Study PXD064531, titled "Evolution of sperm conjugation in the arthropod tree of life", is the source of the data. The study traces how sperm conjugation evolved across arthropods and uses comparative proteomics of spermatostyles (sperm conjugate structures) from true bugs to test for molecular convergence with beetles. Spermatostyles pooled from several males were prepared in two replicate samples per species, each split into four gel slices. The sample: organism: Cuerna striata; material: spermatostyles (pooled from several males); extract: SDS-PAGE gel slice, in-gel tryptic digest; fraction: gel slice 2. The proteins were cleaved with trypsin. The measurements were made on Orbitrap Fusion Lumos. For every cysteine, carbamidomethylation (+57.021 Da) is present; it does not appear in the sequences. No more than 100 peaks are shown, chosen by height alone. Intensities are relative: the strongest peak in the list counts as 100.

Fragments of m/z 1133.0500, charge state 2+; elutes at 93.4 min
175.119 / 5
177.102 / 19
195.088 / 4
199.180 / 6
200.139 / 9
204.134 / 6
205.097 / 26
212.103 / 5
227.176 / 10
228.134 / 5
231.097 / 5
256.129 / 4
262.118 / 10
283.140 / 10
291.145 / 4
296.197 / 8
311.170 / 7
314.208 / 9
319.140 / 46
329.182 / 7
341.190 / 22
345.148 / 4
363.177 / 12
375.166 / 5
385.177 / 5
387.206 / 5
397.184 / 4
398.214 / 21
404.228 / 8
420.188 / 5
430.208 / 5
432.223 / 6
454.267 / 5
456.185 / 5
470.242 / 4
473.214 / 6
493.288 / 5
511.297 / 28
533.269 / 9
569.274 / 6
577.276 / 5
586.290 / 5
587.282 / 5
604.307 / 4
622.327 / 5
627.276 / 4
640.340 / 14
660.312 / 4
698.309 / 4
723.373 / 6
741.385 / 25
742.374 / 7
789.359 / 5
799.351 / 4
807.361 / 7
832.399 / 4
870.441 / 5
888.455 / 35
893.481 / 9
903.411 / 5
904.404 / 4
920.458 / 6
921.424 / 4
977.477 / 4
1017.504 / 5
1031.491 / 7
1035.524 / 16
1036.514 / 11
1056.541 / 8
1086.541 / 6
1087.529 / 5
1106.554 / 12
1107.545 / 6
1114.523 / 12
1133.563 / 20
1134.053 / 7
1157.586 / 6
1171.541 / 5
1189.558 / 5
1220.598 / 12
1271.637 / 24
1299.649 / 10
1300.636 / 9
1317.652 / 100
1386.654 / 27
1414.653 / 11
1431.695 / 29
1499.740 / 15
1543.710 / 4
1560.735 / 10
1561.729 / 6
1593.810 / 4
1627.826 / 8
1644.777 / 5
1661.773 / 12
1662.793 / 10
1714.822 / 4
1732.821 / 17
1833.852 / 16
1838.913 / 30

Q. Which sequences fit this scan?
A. GFNITATENPNAFFTELGHGK (confident)

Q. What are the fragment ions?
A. 204.13 is y2 +GK | 341.19 is y3 +H | 398.21 is y4 +G | 511.30 is y5 +L | 640.34 is y6 +E | 741.39 is y7 +T | 888.46 is y8 +F | 1035.52 is y9 +F | 1106.55 is y10 +A | 1220.60 is y11 +N | 1317.65 is y12 +P | 1431.70 is y13 +N | 1560.74 is y14 +E | 1661.77 is y15 +T | 1732.82 is y16 +A | 1833.85 is y17 +T | 205.10 is b2 +GF | 319.14 is b3 +N | 432.22 is b4 +I | 533.27 is b5 +T | 604.31 is b6 +A | 1031.49 is b19²⁺ | 622.33 is y6-H2O | 723.37 is y7-H2O | 870.44 is y8-H2O | 1017.50 is y9-H2O | 1299.65 is y12-H2O | 1300.64 is y12-NH3 | 1414.65 is y13-NH3 | 1543.71 is y14-NH3 | 1644.78 is y15-NH3 | 1714.82 is y16-H2O | 586.29 is b6-H2O | 587.28 is b6-NH3 | 177.10 is a2 | 291.15 is a3 | 404.23 is a4 | 195.09 is internal GH | 200.14 is internal NI-CO | 212.10 is internal NP | 228.13 is internal NI | 231.10 is internal TE | 262.12 is internal FN | 283.14 is internal PNA | 311.17 is internal NIT-H2O | 329.18 is internal NIT | 397.18 is internal NPNA | 430.21 is internal PNAF | 577.28 is internal PNAFF | 1561.73 is y14+i

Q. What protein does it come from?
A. Tubulin alpha chain (g.28704, A0A1B6G5S4, Cuerna arida), residues 42 to 62.

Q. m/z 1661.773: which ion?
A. The peak at m/z 1661.773 is the ion y15, which here means the last 15 residues (TENPNAFFTELGHGK), charge 1+.